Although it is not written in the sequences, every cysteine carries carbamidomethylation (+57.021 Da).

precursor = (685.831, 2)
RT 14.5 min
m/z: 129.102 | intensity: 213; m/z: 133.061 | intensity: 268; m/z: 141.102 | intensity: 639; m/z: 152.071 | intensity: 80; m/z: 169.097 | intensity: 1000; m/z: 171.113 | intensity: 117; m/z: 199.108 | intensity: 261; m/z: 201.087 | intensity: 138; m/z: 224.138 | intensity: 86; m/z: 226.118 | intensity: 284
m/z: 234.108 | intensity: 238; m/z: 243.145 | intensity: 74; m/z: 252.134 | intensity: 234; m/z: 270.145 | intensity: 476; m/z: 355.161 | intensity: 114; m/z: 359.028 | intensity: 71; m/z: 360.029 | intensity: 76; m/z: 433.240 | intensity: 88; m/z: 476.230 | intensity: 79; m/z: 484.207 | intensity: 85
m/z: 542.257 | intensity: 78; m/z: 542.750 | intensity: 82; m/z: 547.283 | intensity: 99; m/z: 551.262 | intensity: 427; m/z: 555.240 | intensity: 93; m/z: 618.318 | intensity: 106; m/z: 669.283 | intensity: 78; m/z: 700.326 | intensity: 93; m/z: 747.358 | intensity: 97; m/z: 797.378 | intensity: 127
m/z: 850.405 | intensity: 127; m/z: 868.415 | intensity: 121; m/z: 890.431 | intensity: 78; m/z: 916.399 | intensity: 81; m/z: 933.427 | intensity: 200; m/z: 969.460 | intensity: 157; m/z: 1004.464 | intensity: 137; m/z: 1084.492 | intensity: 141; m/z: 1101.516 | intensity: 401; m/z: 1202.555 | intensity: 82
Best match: APTPAGEEANKATN
Confidence: 99%
Modifications: none
Molecular formula: C56H91N17O23
Monoisotopic mass: 1369.6474 Da
Matched intensity: 80%
Bond coverage: 10 of 13
Protein match: Cysteine and histidine rich domain containing protein (EmuJ_001118900, A0A068YMN5)
Species: Echinococcus multilocularis
Order not fixed by the main ion series: A1-P2, G6-E7, K11-A12
Peak labels: y1 (133.061), y2 (234.108), y4 (433.240), y5 (547.283), y6 (618.318), y7 (747.358), y9 (933.427), y10 (1004.464), y11 (1101.516), y11++ (551.262), y12 (1202.555), b2 (169.097), b3 (270.145), y9-NH3 (916.399), y11-NH3 (1084.492), y11-H2O++ (542.257), y11-NH3++ (542.750), b3-H2O (252.134), a2 (141.102), internal PT-CO (171.113), internal PT (199.108), internal EA (201.087), internal PAG (226.118), internal NK (243.145), internal PAGE (355.161), internal PAGEEA (555.240)

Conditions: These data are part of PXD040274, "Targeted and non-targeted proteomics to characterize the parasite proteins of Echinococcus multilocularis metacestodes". Origin (species): Echinococcus multilocularis. Recorded for this sample: material: metacestode vesicle tissue; method: nanoLC C18, Q Exactive, data-dependent label-free. The proteins underwent trypsin digestion. For these spectra the fragmentation method was HCD.